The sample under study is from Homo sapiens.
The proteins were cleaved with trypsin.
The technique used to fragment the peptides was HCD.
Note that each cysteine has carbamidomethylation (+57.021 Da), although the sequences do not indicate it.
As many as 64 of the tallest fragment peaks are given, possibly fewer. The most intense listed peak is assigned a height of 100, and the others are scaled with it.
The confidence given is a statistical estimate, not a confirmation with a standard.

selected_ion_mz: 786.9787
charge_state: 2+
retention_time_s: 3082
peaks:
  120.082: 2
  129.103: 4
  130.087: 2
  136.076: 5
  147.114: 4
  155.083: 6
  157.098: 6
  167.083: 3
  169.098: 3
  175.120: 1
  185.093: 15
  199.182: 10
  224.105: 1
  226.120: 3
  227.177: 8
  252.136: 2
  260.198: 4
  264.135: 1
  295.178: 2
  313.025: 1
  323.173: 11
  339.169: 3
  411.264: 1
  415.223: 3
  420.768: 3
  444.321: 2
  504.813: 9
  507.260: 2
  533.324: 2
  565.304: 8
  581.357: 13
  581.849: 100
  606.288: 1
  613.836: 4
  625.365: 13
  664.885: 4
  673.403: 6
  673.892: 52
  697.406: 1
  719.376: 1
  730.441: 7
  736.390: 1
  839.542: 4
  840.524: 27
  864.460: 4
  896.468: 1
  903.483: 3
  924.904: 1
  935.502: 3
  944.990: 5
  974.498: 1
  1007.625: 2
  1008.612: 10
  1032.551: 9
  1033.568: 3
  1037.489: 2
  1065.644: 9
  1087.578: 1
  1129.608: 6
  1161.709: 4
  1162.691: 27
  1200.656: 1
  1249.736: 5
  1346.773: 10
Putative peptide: LLPSPGPAPGQ[+0.9840]IALLK - 99%
PTMs: deamidation on Q11; Elemental formula: C74H125N17O20; Intensity explained: 80%; Cleavages seen: 11 of 15; Residues whose order the peaks leave open: P7-A8, P9-I12
Fragment annotation: y12^2 = 581.849, y14^2 = 673.892, y12 = 1162.691, y8 = 840.524, PS internal = 185.093, y13^2 = 625.365, PGPA internal = 323.173, y14 = 1346.773, y10 = 1008.612, a2 = 199.182, y10^2 = 504.813, y11 = 1065.644, PAPGQ[+0.9840]I internal = 565.304, b2 = 227.177, y15^2 = 730.441, PG internal = 155.083, PS-28 internal = 157.098, y13 = 1249.736, y1 = 147.114, y1-18 = 129.103, y2 = 260.198, y14-18^2 = 664.885, PSPG internal = 339.169, y8^2 = 420.768, PS-18 internal = 167.083, GPA internal = 226.120, PA internal = 169.098, PSPGPA internal = 507.260, y1-17 = 130.087, PGP internal = 252.136, y11^2 = 533.324, y4 = 444.321, b4 = 411.264, b13 = 1200.656